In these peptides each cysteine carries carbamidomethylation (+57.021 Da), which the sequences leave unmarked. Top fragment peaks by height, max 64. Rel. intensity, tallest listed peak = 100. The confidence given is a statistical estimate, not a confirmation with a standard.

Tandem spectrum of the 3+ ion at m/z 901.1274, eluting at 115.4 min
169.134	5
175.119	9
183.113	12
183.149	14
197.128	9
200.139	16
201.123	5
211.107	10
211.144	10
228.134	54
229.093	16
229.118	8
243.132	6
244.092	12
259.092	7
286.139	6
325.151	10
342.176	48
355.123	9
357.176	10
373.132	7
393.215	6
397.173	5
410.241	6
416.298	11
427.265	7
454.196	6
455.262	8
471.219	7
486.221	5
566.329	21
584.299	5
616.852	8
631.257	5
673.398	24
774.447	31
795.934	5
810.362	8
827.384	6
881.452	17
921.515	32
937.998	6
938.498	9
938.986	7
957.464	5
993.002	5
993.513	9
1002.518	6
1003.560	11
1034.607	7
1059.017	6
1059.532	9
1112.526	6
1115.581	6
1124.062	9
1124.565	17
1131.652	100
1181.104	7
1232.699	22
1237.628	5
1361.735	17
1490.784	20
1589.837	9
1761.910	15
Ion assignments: y3 +LRK (416.298) | y6 +GAE (673.398) | y7 +T (774.447) | y8 +F (921.515) | y9 +L (1034.607) | y10 +P (1131.652) | y10^2+ (566.329) | y11 +T (1232.699) | y11^2+ (616.852) | y12 +E (1361.735) | y13 +E (1490.784) | y14 +V (1589.837) | y16 +GD (1761.910) | y16^2+ (881.452) | y17^2+ +L (937.998) | y19^2+ +DQ (1059.532) | y20^2+ +E (1124.062) | y22^2+ +NL (1237.628) | b2 +IN (228.134) | b3 +N (342.176) | b4 +L (455.262) | b5 +E (584.299) | b7 +DQ (827.384) | b10 +LGD (1112.526) | y18-17^2+ (993.513) | b2-17 (211.107) | b3-17 (325.151) | b7-17 (810.362) | a2 (200.139) | a4 (427.265) | internal PL-28 (183.149) | internal VE-28 (201.123) | internal PL (211.144) | internal NN (229.093) | internal VE (229.118) | internal LE (243.132) | internal DQ (244.092) | internal EE (259.092) | internal LGD (286.139) | internal EDQ-18 (355.123) | internal NLE (357.176) | internal EDQ (373.132) | internal NNLE (471.219) | internal LEDQ (486.221) | y17^2+ isotope (938.498) | y20^2+ isotope (1124.565)
Sequences that fit:
#1 INNLEDQLGDVEETPLFTGAELRK 99%
Mods: none; Intensity explained: 85%; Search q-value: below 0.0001; Measured neutral mass: 2700.360 Da; Order not fixed by the main ion series: I1-N2, D6-Q7, G9-D10, G19-E21, L22-K24

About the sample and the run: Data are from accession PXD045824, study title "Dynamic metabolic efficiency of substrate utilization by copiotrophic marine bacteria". Organisms in this study: Alteromonas macleodii and Ruegeria pomeroyi DSS-3. Sample details: strain: DSS-3; material: cells; medium: glucose + acetate. The proteins were cleaved with trypsin. MS used: Orbitrap Fusion.